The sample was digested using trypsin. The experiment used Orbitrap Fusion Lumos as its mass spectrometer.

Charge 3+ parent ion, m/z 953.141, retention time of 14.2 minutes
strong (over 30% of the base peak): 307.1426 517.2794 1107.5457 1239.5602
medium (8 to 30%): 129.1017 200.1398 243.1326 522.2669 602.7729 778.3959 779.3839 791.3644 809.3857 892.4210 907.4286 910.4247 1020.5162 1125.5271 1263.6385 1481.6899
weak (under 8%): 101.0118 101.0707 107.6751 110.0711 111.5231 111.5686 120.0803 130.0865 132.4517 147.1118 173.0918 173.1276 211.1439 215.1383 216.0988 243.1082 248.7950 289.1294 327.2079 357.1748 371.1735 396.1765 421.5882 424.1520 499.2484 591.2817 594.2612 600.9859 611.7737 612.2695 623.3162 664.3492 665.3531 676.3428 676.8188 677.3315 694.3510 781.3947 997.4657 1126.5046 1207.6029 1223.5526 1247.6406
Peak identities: 147.11 (y(1) +K), 307.14 (y(2) +C[Carbamidomethyl]), 517.28 (y(4) +PL), 664.35 (y(5) +F), 778.40 (y(6) +N), 907.43 (y(7) +E), 1020.52 (y(8) +L), 1107.55 (y(9) +S), 1263.64 (y(11) +GV), 522.27 (b(5)), 623.32 (b(6) +T), 694.35 (b(7) +A), 809.39 (b(8) +D), 910.42 (b(9) +T), 997.47 (b(10) +S), 1125.53 (b(11) +Q), 1239.56 (b(12) +N), 676.82 (b(13)(2+) +I), 1481.69 (b(14) +E), 129.10 (y(1)-H2O), 130.09 (y(1)-NH3), 676.34 (b(7)-H2O), 791.36 (b(8)-H2O), 892.42 (b(9)-H2O), 611.77 (b(12)-NH3(2+)), 173.09 (a(2)), 211.14 (internal PL), 215.14 (internal IE-CO), 216.10 (internal SQ), 243.11 (internal QN), 243.13 (internal IE), 357.17 (internal NIE), 371.17 (internal PLC[Carbamidomethyl]), 101.07 (immonium Q), 110.07 (immonium H), 120.08 (immonium F)
Candidate: EAALHTADTSQNIELGVSLENFPLC[Carbamidomethyl]K, firm
Modified residues: carbamidomethylation on C25; Calculated mass: 2856.3964 Da; Share of listed intensity explained: 78%; Bond coverage: 19 of 25; Order not shown by the fragments: E1-H5, G16-V17, P23-L24